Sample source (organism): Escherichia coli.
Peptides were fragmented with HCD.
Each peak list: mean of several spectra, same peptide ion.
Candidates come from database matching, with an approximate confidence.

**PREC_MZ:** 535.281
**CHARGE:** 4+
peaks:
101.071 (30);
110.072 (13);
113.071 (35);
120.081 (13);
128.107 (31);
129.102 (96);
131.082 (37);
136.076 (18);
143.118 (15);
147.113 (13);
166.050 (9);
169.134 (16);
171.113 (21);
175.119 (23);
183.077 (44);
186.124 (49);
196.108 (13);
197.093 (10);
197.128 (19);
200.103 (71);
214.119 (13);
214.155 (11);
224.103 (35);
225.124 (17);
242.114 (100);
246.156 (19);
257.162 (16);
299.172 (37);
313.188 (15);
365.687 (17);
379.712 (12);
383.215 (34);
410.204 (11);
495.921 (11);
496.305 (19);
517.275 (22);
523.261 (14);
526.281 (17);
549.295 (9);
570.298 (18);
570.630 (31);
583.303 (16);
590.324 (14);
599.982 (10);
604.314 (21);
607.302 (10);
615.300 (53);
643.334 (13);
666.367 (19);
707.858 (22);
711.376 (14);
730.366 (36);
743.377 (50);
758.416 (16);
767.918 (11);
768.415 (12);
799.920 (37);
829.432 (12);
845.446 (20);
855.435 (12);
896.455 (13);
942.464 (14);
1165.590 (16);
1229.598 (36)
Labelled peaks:
175.119  y1 +R
246.156  y2 +A
383.215  y3 +H
496.305  y4 +I
643.334  y5 +M(+15.99)
730.366  y6 +S
365.687  y6++
829.432  y7 +V
523.261  y9++ +SE
1229.598  y11 +PS
615.300  y11++
707.858  y13++ +GK
743.377  y14++ +A
495.921  y14+++
799.920  y15++ +I
599.982  y17+++ +AQ
242.114  b2 +(+42.01)-AQ
666.367  y6-CH4SO
1165.590  y11-CH4SO
583.303  y11-CH4SO++
711.376  y14-CH4SO++
767.918  y15-CH4SO++
855.435  y16-NH3++
224.103  b2-H2O
214.119  a2
313.188  a3
257.162  AGK internal
299.172  QVA internal
101.071  imm Q
110.072  imm H
768.415  y15-CH4SO++ M+1
Rank 1: (+42.01)-AQVAQIAGKPSSEVSM(+15.99)IHAR
How sure: very likely, 85%
Lower-ranked matches: AQVAQIAGK(+42.01)PSSEVSM(+15.99)IHAR (long shot, 10%)
The fragments leave the site open.
Elemental formula: C90H152N28O30S; Calculated mass: 2137.0950 Da; Share of listed intensity explained: 50%; Backbone bonds with an ion: 14 of 19